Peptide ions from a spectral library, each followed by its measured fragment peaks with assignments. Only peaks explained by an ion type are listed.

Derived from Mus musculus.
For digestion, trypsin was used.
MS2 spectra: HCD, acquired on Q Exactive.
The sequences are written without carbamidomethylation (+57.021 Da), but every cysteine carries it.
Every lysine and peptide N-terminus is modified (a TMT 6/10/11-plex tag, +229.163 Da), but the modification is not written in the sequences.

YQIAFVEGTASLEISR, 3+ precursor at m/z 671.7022
102.055 [8] immonium E;
112.087 [4] immonium R-NH3;
120.081 [100] immonium F;
136.076 [9] immonium Y;
158.093 [7] y1-NH3;
173.129 [7] int. SL-CO;
175.119 [21] y1;
201.124 [12] int. SL;
215.139 [4] int. LE-CO;
219.113 [3] int. AF;
219.150 [15] int. FV-CO;
229.119 [12] int. VE;
230.170 [44] whole tag;
243.134 [4] int. LE;
245.125 [5] y2-NH3;
247.143 [5] int. FV;
262.151 [9] y2;
330.167 [6] int. SLE;
375.235 [16] y3;
393.234 [11] b1;
493.297 [5] a2;
504.278 [13] y4;
521.293 [49] b2;
606.382 [9] a3;
617.362 [13] y5;
634.377 [48] b3;
704.394 [27] y6;
705.414 [75] b4;
775.429 [10] y7;
824.485 [8] a5;
852.483 [42] b5;
876.474 [4] y8;
915.491 [5] y9-H2O;
933.499 [12] y9;
951.554 [7] b6;
1044.532 [4] y10-H2O;
1045.531 [5] y10-H2O 13C;
1062.541 [4] y10
Assignment confidence: 0.99

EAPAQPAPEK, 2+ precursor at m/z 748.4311
101.072 [4] immonium Q;
141.102 [6] int. AP-CO;
169.097 [9] int. AP;
230.171 [83] whole tag;
297.156 [15] int. PAQ;
331.218 [32] a1;
359.213 [83] b1;
368.193 [4] int. APAQ;
376.276 [49] y1;
394.210 [2] int. PAQP;
402.256 [24] a2;
430.251 [69] b2;
465.245 [3] int. PAQPA;
505.321 [5] y2;
527.303 [10] b3;
570.346 [10] a4;
584.362 [3] y3-H2O;
598.340 [16] b4;
602.372 [100] y3;
673.409 [10] y4;
698.404 [14] a5;
726.399 [35] b5;
739.923 [2] precursor-NH3^2;
770.462 [59] y5;
823.453 [3] b6;
866.493 [4] a7;
880.509 [3] y6-H2O;
881.495 [11] y6-NH3;
894.489 [8] b7;
969.557 [3] y7;
1066.612 [12] y8;
1137.642 [3] y9
Assignment confidence: 0.99